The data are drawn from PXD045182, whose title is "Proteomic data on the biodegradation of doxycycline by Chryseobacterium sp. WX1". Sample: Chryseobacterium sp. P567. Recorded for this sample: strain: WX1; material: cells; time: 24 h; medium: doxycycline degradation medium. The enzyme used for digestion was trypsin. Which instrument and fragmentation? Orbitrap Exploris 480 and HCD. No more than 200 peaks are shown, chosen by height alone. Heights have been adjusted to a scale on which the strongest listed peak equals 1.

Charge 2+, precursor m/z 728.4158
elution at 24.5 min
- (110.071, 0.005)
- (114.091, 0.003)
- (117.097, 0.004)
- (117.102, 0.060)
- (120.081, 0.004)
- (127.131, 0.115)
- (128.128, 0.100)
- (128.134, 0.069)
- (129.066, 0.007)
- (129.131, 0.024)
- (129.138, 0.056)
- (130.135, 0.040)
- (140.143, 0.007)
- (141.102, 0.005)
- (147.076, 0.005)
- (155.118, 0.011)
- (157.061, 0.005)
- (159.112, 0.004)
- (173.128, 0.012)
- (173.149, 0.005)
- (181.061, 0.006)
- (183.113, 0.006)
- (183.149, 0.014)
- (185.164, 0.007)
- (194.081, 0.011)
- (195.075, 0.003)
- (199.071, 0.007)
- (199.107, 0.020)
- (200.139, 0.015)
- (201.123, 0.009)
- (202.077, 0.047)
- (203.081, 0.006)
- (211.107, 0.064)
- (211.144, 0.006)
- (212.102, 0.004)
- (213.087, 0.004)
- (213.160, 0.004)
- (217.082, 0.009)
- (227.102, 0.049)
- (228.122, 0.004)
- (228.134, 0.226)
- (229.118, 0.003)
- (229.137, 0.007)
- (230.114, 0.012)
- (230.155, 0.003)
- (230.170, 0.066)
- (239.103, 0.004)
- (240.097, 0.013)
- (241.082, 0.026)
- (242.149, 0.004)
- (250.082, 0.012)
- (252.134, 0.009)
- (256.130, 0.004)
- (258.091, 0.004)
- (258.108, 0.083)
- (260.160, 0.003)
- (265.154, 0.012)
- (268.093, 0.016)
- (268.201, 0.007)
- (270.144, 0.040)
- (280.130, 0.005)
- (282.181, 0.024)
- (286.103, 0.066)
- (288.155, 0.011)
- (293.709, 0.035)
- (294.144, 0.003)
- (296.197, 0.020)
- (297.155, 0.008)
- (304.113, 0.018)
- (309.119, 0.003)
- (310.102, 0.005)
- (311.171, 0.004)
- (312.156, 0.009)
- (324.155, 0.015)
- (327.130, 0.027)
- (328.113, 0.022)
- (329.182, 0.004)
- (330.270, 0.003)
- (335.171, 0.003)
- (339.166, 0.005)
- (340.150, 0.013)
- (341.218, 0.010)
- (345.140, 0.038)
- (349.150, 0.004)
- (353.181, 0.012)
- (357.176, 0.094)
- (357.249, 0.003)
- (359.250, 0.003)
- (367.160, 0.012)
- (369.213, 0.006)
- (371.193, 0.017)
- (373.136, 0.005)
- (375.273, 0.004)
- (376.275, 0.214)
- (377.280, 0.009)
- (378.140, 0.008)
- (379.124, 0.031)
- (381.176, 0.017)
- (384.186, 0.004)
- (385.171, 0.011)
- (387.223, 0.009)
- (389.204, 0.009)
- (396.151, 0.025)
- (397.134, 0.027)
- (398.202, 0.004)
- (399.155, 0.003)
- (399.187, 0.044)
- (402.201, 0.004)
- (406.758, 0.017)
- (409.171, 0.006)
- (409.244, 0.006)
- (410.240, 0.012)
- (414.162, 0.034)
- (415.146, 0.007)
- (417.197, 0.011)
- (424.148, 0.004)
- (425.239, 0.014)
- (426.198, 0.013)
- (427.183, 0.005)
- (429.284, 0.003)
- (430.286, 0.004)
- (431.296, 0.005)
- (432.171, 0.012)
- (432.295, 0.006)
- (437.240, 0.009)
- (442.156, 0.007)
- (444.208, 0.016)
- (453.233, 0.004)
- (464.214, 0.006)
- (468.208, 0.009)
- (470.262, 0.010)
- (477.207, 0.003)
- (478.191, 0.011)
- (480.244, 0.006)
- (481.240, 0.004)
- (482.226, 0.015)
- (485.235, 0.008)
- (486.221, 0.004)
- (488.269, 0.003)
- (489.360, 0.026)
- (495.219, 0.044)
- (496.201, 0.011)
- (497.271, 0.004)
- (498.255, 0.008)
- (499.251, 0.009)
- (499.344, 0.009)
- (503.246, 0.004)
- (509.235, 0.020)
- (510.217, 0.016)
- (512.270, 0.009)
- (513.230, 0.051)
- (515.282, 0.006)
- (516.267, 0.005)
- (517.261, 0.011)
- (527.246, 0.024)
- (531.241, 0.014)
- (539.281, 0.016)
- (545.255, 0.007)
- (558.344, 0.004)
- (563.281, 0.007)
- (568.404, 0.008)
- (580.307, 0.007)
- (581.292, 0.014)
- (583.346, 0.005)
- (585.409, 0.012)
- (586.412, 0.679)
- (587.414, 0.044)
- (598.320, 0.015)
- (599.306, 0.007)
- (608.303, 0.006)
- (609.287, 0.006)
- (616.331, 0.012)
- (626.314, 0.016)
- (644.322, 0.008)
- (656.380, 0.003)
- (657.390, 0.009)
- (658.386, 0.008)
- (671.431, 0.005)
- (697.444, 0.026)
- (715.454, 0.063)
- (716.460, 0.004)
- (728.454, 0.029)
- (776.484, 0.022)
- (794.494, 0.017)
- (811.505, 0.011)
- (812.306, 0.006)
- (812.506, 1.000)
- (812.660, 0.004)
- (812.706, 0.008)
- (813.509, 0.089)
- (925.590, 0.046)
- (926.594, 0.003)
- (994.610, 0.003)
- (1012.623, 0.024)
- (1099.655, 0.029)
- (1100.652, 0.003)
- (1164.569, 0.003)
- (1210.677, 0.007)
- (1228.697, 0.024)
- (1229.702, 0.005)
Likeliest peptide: VQESSIPEPIK[TMT6plex], confident
Molecular formula: C62[13C]4H111N14[15N]O21; Calculated mass: 1454.8183 Da; Explained intensity: 74%; Cleavages seen: 9 of 10
Identified fragments:
127.131,reporter
128.128,reporter
128.134,reporter
129.131,reporter
129.138,reporter
130.135,reporter
173.128,internal SI-CO
183.113,internal SI-H2O
183.149,internal IP-CO
199.071,internal ES-H2O
199.107,internal PE-CO
200.139,a2
201.123,internal SI
211.107,b2-NH3
211.144,internal IP
217.082,internal ES
227.102,internal PE
228.134,b2
229.137,b2+i
230.114,internal QE-CO
230.170,cleaved tag
240.097,internal QE-H2O
258.108,internal QE
270.144,internal SSI-H2O
286.103,internal ESS-H2O
288.155,internal SSI
304.113,internal ESS
324.155,internal PEP
327.130,internal QES-H2O
329.182,a3
339.166,b3-H2O
340.150,b3-NH3
345.140,internal QES
357.176,b3
359.250,y1-NH3
376.275,y1
377.280,y1+i
406.758,y5^2
417.197,internal ESSI
426.198,b4-H2O
427.183,b4-NH3
432.171,internal QESS
437.240,internal IPEP
444.208,b4
489.360,y2
503.246,a5
513.230,b5-H2O
531.241,b5
568.404,y3-H2O
586.412,y3
587.414,y3+i
616.331,a6
626.314,b6-H2O
644.322,b6
697.444,y4-H2O
715.454,y4
716.460,y4+i
794.494,y5-H2O
812.506,y5
813.509,y5+i
925.590,y6
926.594,y6+i
994.610,y7-H2O
1012.623,y7
1099.655,y8
1100.652,y8+i
1210.677,y9-H2O
1228.697,y9
1229.702,y9+i